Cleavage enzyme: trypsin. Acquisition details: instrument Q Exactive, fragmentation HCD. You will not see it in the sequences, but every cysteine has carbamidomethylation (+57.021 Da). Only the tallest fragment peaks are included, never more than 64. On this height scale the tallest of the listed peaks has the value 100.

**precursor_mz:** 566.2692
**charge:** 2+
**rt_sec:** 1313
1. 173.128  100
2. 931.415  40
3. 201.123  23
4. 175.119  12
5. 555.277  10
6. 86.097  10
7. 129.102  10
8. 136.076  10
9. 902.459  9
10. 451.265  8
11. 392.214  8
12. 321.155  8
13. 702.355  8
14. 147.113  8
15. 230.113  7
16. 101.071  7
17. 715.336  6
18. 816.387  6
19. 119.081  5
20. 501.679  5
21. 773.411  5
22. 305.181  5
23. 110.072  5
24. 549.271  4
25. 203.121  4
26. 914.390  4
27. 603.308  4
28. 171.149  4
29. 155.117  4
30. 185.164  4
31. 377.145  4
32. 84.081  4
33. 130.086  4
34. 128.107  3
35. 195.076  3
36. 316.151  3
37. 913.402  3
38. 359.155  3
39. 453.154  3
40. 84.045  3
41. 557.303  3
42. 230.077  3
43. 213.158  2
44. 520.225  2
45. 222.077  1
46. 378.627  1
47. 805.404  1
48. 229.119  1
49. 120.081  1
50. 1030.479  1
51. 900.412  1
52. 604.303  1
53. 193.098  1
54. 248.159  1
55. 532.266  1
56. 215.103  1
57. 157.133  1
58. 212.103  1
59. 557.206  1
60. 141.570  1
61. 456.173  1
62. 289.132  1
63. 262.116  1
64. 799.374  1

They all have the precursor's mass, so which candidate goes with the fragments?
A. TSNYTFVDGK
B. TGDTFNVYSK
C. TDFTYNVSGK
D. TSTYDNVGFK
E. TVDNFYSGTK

E
b and y ions matched in the spectrum: 2 for A, 2 for B, 2 for C, 2 for D and 11 for E.

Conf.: 99%
Annotation: y1 at 147.113, y2 at 248.159, y3 at 305.181, y4 at 392.214, y5 at 555.277, y6 at 702.355, y7 at 816.387, y8 at 931.415, y9 at 1030.479, b2 at 201.123, b3 at 316.151, y1-H2O at 129.102, y1-NH3 at 130.086, y7-NH3 at 799.374, y8-H2O at 913.402, y8-NH3 at 914.390, a2 at 173.128, int VD at 215.103, int DN at 230.077, int NF at 262.116, int DNF at 377.145, imm(K-NH3) at 84.081, imm(F) at 120.081, imm(Y) at 136.076